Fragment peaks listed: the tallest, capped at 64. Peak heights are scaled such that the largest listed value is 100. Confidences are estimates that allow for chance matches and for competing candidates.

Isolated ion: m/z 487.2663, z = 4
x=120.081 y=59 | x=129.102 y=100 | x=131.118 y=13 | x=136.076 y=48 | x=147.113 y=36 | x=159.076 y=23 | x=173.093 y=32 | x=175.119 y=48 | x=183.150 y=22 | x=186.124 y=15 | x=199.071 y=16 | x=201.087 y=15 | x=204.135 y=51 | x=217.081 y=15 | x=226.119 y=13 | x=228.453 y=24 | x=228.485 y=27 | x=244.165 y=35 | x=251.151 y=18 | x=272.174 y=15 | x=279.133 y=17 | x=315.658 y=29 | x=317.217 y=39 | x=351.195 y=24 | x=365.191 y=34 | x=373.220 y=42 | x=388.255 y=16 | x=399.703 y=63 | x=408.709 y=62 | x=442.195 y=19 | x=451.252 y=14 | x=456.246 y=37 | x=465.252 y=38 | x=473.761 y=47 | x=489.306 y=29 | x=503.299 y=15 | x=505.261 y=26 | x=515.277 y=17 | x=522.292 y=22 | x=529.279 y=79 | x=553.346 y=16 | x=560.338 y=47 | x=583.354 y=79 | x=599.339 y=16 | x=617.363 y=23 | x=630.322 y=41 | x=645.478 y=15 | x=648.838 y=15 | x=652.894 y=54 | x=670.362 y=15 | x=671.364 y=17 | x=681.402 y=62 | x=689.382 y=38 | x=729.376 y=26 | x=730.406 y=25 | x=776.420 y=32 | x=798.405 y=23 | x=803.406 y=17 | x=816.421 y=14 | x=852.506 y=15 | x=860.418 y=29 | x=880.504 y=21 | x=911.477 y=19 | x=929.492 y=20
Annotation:
mz,ion
129.102,y1-18
147.113,y1
173.093,internal AT
186.124,y2-18
199.071,internal SE-18
201.087,internal EA
204.135,y2
217.081,internal SE
251.151,b2
315.658,b5^2
317.217,y3
365.191,b6^2
388.255,y4
399.703,b7-18^2
408.709,b7^2
456.246,b8-18^2
465.252,b8^2
489.306,y5
529.279,b9^2
560.338,y6
630.322,b5
671.364,y7-18
689.382,y7
729.376,b6
776.420,y8
798.405,b7-18
816.421,b7
911.477,b8-18
929.492,b8
Proposed peptides:
#1 LHQHNVSLQLSEATALGK [99%]
Precursor mass error: -1.0 ppm | Explained intensity: 51% | Species: Homo sapiens | Neutral mass: 1945.036 Da

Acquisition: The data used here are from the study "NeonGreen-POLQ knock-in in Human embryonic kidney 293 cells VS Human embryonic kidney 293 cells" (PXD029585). Taxonomy: Homo sapiens. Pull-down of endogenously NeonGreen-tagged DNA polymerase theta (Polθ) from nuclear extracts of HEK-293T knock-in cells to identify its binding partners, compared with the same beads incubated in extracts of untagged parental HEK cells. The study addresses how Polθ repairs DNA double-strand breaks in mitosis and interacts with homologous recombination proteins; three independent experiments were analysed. Conditions of this sample: strain: HEK-293T; material: nuclear extract; extract: mNeonGreen-Trap immunoprecipitation. Enzyme used for proteolysis: trypsin. The spectra come from Orbitrap Exploris 480, and fragmentation was by HCD.